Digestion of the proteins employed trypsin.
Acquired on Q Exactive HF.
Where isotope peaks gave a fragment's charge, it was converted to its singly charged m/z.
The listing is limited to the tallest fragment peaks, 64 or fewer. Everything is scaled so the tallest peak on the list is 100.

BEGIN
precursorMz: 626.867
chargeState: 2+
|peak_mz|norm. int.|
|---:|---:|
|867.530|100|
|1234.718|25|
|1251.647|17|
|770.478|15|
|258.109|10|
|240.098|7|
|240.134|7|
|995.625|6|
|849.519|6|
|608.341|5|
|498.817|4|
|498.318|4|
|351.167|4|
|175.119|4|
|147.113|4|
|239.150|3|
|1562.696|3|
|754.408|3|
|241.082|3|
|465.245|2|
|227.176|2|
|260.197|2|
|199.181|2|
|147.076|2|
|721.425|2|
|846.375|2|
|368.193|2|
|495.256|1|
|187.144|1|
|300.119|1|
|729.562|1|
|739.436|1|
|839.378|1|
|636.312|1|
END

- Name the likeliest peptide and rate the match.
  #1 EQKPPATQLLK (0.99)

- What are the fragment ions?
  * 147.113 = y1
* 199.181 = internal LL-CO
* 227.176 = internal LL
* 240.098 = b2-H2O
* 241.082 = b2-NH3
* 258.109 = b2
* 260.197 = y2
* 368.193 = b3-H2O
* 465.245 = b4-H2O
* 495.256 = internal PPATQ
* 498.318 = y9++
* 498.817 = y9++ M+1
* 608.341 = internal PPATQL
* 770.478 = y7
* 849.519 = y8-H2O
* 867.530 = y8
* 995.625 = y9